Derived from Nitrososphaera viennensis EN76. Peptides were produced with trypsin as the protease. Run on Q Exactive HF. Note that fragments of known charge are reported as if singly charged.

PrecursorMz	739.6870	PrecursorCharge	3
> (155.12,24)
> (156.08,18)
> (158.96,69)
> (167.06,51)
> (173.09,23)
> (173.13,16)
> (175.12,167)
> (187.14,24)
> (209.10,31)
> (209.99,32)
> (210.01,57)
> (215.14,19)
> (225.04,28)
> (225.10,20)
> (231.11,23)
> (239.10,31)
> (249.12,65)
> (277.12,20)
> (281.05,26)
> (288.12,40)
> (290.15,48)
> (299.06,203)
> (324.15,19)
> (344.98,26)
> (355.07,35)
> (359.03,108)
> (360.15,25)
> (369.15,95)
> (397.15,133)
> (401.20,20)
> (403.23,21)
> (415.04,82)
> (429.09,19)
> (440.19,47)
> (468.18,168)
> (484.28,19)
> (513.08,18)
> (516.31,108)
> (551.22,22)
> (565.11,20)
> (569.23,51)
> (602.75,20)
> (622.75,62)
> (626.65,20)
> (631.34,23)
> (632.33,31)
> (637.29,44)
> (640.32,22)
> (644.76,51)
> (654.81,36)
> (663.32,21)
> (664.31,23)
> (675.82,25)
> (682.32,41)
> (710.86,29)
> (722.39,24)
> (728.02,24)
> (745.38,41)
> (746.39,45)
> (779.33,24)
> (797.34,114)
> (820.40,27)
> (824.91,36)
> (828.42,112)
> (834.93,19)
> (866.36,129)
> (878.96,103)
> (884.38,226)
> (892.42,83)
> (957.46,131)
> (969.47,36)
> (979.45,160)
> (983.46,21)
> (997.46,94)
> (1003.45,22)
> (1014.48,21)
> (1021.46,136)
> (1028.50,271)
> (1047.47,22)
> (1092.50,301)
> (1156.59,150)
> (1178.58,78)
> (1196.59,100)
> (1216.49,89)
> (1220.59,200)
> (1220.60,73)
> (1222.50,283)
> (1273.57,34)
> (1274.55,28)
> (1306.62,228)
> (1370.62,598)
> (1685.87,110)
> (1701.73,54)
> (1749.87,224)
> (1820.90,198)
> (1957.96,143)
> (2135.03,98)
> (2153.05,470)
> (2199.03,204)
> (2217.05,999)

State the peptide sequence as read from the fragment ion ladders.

The 3+ precursor at m/z 739.6870 corresponds to a neutral mass of 2216.039 Da.

y series, C-terminal residue first, counted from water plus a proton (19.018):
y1 175.12: +156.10 = R
y2 290.15: +115.03 = D
y3 403.23: +113.08 = L/I
y4 516.31: +113.08 = L/I
y5 631.34: +115.03 = D
y6 745.38: +114.04 = N
y7 892.42: +147.04 = M(+15.99)
y8 1021.46: +129.04 = E
y9 1092.50: +71.04 = A
y10 1220.59: +128.09 = K
y(n) 1749.87: +529.28 = a gap that this step does not resolve
y(n) 1820.90: +71.03 = A
y(n) 1957.96: +137.06 = H
Delta mass, final y ion to intact peptide (MH+): 259.09 = a gap, perhaps C(+57.02) + V, or M + Q

b ions in order from the N-terminus, measured from a proton (1.007):
b(n) 397.15: +396.14 = a gap that this step does not resolve
b(n) 468.18: +71.03 = A
b(n) 569.23: +101.05 = T
b(n) 682.32: +113.09 = L/I
b(n) 797.34: +115.02 = D
b(n) 884.38: +87.04 = S
b(n) 997.46: +113.08 = L/I
b(n) 1196.59: +199.13 = a gap, perhaps A + K
b(n) 1701.73: +505.14 = a gap that this step does not resolve

Reading, N- to C-terminus: [gap 259.09]HATLDSLKAEM(+15.99)NDLLDR (unresolved stretches are given as masses). L = Leu or Ile.

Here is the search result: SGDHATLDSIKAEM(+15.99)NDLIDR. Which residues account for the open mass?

SGD weighs 259.080, for the gap of 259.09.
Total: 2216.038 Da calculated, 2216.039 Da from the precursor.

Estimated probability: 99%
What each peak is: precursor 2217.05, y9 1092.50, y9-CH4SO 1028.50, b9 884.38, y15 1749.87, y10 1220.59, y16 1820.90, b5 468.18, y1 175.12, b10-H2O 979.45, y10-CH4SO 1156.59, y17 1957.96, y8 1021.46, b4 397.15, y8-CH4SO 957.46, b9-H2O 866.36, b8 797.34, y7-CH4SO 828.42, y15-CH4SO 1685.87, y4 516.31, b12 1196.59, a4 369.15, b10 997.46, y7 892.42, b12-H2O 1178.58, b16 1701.73, b6 569.23, y2 290.15, a5 440.19, y6 745.38, b7 682.32, a10 969.47, y14++ 824.91, b13-NH3++ 654.81, y12++ 710.86, b8-H2O 779.33, b7-H2O 664.31, y5 631.34, b6-H2O 551.22, y8-H2O 1003.45, b13++ 663.32, y3 403.23, internal ATLD 401.20